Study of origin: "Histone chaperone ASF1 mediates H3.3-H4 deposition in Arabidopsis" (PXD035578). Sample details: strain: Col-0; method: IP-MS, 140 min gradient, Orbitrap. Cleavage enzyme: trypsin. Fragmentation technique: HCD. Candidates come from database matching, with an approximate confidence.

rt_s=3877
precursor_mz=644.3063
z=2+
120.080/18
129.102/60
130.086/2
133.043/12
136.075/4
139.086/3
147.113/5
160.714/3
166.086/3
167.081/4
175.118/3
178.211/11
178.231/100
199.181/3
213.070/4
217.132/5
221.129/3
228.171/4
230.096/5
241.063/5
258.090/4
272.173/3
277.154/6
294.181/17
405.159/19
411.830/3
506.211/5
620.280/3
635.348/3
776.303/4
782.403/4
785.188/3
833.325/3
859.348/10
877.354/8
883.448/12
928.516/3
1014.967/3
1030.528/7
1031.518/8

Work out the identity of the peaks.
166.086 [y1 +F] | 294.181 [y2 +K] | 782.403 [y7] | 883.448 [y8 +T] | 1030.528 [y9 +F] | 258.090 [b2 +C[+57.0215]P] | 405.159 [b3 +F] | 506.211 [b4 +T] | 277.154 [y2-NH3] | 776.303 [b7-H2O] | 877.354 [b8-H2O] | 133.043 [a1] | 230.096 [a2] | 120.080 [F immonium]

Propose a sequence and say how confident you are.
- C[+57.0215]PFTSNSTVKF: 0.99

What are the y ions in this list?
y1, y2, y7, y8 and y9.

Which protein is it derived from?
PWWP domain-containing protein 3 (PDP3, Q9FNE4), residues 927 to 937 (shared; other genes: 3).